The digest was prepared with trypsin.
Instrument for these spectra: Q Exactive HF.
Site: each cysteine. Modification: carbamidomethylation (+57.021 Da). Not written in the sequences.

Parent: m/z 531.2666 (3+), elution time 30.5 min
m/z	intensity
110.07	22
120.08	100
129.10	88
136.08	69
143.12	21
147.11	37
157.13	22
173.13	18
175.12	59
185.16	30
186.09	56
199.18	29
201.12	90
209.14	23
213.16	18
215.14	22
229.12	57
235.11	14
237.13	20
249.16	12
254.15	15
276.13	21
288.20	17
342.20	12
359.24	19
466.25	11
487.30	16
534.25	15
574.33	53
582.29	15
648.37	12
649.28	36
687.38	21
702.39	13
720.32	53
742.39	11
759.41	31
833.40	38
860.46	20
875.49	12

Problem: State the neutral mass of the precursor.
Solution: Subtract 1.00728 from the m/z and multiply the result by 3: 1590.778 Da.

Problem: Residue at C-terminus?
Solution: Arginine (R)

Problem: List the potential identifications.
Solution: ANLDGGGFTGQSQALR (99%)

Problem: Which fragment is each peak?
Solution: 175.12 is y1 +R, 288.20 is y2 +L, 359.24 is y3 +A, 487.30 is y4 +Q, 574.33 is y5 +S, 702.39 is y6 +Q, 759.41 is y7 +G, 860.46 is y8 +T, 186.09 is b2 +AN, 742.39 is y7-NH3, 120.08 is F immonium